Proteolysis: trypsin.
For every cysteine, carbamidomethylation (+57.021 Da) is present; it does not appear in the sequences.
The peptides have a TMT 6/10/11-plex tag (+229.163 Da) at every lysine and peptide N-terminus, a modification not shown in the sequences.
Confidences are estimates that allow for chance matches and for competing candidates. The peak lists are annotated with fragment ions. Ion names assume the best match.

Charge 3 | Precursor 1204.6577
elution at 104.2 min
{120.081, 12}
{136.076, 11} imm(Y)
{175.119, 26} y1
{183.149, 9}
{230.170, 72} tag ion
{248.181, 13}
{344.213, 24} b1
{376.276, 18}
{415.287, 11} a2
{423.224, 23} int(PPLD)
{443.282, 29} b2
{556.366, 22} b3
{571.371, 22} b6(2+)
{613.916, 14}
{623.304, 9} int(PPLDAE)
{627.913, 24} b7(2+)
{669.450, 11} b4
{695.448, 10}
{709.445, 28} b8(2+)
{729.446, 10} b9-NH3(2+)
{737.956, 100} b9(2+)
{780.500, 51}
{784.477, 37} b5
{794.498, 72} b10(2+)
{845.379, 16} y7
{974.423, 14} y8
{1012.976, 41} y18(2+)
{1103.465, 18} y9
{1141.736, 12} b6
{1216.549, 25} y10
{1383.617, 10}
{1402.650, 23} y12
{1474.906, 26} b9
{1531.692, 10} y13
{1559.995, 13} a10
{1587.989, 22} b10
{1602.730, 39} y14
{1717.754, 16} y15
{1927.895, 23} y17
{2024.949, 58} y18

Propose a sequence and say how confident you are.
NVILDKLYGLPPLDAESVIEEYSGYAER
Reliability: 90%
Runners-up: -

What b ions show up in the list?
b1, b2, b3, b4, b5, b6, b7, b8, b9 and b10.

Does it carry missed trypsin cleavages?
Count: 1. Location: after K6.

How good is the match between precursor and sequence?
Theoretical m/z = 1204.6465, thus error = +9.3 ppm.